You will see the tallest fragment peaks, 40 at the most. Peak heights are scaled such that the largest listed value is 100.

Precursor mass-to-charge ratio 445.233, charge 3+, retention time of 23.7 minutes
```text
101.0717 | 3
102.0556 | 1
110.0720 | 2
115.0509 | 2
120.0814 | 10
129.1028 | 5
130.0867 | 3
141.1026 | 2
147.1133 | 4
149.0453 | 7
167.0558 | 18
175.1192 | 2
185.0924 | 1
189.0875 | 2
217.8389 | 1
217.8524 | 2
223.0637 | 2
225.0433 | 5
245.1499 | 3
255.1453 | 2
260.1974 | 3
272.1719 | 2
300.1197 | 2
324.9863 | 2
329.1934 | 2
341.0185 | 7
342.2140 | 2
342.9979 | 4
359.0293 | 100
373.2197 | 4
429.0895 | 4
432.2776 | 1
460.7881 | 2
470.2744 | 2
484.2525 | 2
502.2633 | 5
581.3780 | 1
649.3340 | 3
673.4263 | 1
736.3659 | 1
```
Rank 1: K[GG]VQQSFETPR
Posterior probability: 0.99
Alternative assignments: none found
Elemental formula: C57H92N18O19
Calculated mass: 1332.6786 Da
Share of listed intensity explained: 17%
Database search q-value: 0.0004
Protein's organism: Homo sapiens
Neutral mass: 1332.677 Da
Explained peaks:
mz,ion
101.0717,imm Q
102.0556,imm E
120.0814,imm F
175.1192,y1
255.1453,y2-NH3
272.1719,y2
342.2140,b2
373.2197,y3
470.2744,b3
484.2525,y4-H2O
502.2633,y4
649.3340,y5
736.3659,y6

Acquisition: Source organism: Homo sapiens. Sample conditions: strain: U2OS; material: cells; treatment: MG132 (proteasome inhibitor); dose: 10 µM; time: 4 h; medium: DMEM with 10% fetal bovine serum; extract: diGly (K-ε-GG) antibody enrichment; fraction: pool P2. Protein digestion was performed with trypsin. MS2 spectra: HCD, acquired on Q Exactive.